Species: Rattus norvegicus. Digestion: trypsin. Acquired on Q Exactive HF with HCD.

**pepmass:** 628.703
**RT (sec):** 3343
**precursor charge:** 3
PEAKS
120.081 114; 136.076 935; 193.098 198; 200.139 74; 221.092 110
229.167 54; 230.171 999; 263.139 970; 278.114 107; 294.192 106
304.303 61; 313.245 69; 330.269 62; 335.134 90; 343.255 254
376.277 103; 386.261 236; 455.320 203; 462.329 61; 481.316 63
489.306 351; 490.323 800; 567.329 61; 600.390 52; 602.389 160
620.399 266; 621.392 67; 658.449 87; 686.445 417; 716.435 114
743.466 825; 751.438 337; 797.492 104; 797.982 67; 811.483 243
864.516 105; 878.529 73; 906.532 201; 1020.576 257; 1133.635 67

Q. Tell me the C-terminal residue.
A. F, that is, phenylalanine.

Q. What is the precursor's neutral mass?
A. Applying (m/z − 1.00728) × 3 yields 1883.087 Da.

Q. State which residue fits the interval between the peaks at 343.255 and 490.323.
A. The residue mass of phenylalanine (F) is 147.068, which matches the gap of 147.068.

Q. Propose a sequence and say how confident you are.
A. (tmt)-LFPVGYNLMK(tmt)PF
Match probability: 99%

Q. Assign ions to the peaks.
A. 120.08 -> imm. F | 136.08 -> imm. Y | 193.10 -> int(GY-CO) | 221.09 -> int(GY) | 230.17 -> whole tag | 263.14 -> y2 | 278.11 -> int(YN) | 335.13 -> int(GYN) | 343.26 -> b1 | 455.32 -> int(K(tmt)P) | 462.33 -> a2 | 489.31 -> int(MK(tmt)) | 490.32 -> b2 | 602.39 -> y3-H2O | 620.40 -> y3 | 658.45 -> a4 | 686.45 -> b4 | 716.44 -> int(NLMK(tmt)) | 743.47 -> b5 | 751.44 -> y4 | 811.48 -> b10(2+) | 864.52 -> y5 | 878.53 -> a6 | 906.53 -> b6 | 1020.58 -> b7